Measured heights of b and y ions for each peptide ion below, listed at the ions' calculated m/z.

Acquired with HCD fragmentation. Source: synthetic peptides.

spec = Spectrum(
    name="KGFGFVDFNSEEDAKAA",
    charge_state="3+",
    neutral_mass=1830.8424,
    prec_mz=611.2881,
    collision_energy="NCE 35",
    mass=[161.092, 186.124, 289.187, 333.192, 360.224, 390.214, 475.251, 506.748, 537.282, 550.264, 604.294, 636.350, 733.336, 751.377, 820.368, 898.446, 934.411, 1012.489, 1099.521],
    RelativeIntensity=[18.3, 3.7, 36.8, 8.0, 26.9, 10.8, 31.2, 2.9, 61.2, 6.0, 43.4, 42.2, 20.5, 100.0, 18.7, 33.9, 7.2, 18.9, 3.0],
    assignment=["y2", "b2", "y3", "b3", "y4", "b4", "y5", "b9++", "b5", "b10++", "y6", "b6", "y7", "b7", "y8", "b8", "y9", "b9", "b10"]
)

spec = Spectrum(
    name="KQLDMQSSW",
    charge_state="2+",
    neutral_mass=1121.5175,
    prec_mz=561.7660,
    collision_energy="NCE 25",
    mass=[205.097, 257.161, 292.129, 370.245, 372.689, 379.161, 416.205, 459.721, 485.272, 507.220, 616.312, 638.260, 744.371, 753.287, 831.403, 866.371, 918.435, 994.430],
    RelativeIntensity=[100.0, 2.5, 51.2, 13.7, 6.7, 14.6, 4.4, 1.1, 14.2, 7.8, 17.9, 4.0, 42.1, 2.2, 45.5, 3.2, 97.1, 0.6],
    assignment=["y1", "b2", "y2", "b3", "b6++", "y3", "b7++", "b8++", "b4", "y4", "b5", "y5", "b6", "y6", "b7", "y7", "b8", "y8"]
)

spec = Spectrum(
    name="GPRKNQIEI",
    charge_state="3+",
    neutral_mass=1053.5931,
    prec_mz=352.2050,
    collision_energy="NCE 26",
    mass=[132.102, 155.081, 261.145, 277.164, 311.183, 341.193, 397.735, 462.257, 553.320, 681.379],
    RelativeIntensity=[98.7, 4.1, 3.4, 4.0, 5.3, 92.5, 100.0, 87.2, 12.1, 36.8],
    assignment=["y1", "b2", "y2", "b5++", "b3", "b6++", "b7++", "b8++", "b5", "b6"]
)

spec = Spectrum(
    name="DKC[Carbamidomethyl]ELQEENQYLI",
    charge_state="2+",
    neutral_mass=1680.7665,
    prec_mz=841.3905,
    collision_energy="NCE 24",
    mass=[132.102, 244.129, 245.186, 404.160, 408.249, 516.719, 533.202, 536.308, 573.740, 637.770, 646.286, 650.351, 719.301, 774.345, 775.843, 779.393, 903.388, 908.436, 1032.430, 1036.495, 1146.473, 1149.579, 1274.532, 1437.595],
    RelativeIntensity=[3.8, 8.3, 48.2, 2.9, 9.5, 1.3, 12.4, 3.5, 6.3, 75.9, 31.1, 3.6, 100.0, 23.4, 42.6, 2.9, 14.3, 4.4, 13.5, 6.3, 9.2, 1.9, 22.5, 13.0],
    assignment=["y1", "b2", "y2", "b3", "y3", "b8++", "b4", "y4", "b9++", "b10++", "b5", "y5", "b11++", "b6", "b12++", "y6", "b7", "y7", "b8", "y8", "b9", "y9", "b10", "b11"]
)

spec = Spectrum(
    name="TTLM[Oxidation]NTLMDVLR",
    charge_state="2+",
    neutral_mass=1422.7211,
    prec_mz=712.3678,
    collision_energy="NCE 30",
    mass=[175.119, 203.103, 288.203, 316.187, 387.271, 502.298, 611.320, 633.339, 746.423, 847.471, 961.514, 1108.549, 1221.633],
    RelativeIntensity=[61.4, 69.9, 46.4, 51.3, 12.1, 44.2, 15.4, 54.2, 38.6, 38.6, 83.5, 100.0, 45.9],
    assignment=["y1", "b2", "y2", "b3", "y3", "y4", "y10++", "y5", "y6", "y7", "y8", "y9", "y10"]
)